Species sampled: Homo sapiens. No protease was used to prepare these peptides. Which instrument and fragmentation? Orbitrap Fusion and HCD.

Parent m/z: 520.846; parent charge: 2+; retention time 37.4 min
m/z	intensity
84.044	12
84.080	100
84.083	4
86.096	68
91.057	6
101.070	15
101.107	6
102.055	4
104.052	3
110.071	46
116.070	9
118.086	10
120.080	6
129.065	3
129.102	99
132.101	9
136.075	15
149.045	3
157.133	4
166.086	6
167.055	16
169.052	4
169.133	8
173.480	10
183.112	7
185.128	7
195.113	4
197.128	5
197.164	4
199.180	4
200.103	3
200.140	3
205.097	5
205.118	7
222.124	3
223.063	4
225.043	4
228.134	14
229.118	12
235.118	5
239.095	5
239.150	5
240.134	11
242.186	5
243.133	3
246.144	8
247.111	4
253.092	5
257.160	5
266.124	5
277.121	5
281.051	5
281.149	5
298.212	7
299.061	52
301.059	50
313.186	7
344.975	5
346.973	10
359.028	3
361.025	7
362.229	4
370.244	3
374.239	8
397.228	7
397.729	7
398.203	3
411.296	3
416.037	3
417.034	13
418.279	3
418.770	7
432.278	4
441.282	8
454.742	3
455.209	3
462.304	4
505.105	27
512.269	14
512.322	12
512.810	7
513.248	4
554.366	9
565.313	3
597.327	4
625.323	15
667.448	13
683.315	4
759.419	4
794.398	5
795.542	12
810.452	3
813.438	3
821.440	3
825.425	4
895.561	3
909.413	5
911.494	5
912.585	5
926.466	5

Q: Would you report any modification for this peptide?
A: No reportable modification.

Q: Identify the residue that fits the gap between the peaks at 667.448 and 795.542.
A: The two peaks differ by 128.094; this matches lysine (K), residue mass 128.095.

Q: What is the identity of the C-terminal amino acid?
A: Valine (V)

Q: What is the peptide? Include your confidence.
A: KQAIILKQV - 0.99

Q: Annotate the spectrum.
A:
84.04  imm(Q-NH3)
84.08  imm(K-NH3)
86.10  imm(L/I)
101.07  imm(Q)
101.11  a1
118.09  y1
228.13  y2-H2O
229.12  y2-NH3
239.15  b2-H2O
240.13  b2-NH3
246.14  y2
257.16  b2
374.24  y3
441.28  b4
462.30  b8 2+
554.37  b5
667.45  b6
795.54  b7
895.56  y8-NH3
912.59  y8

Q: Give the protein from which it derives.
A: Cytoplasmic dynein 2 heavy chain 1 (DYNC2H1, Q8NCM8), residues 612 to 620.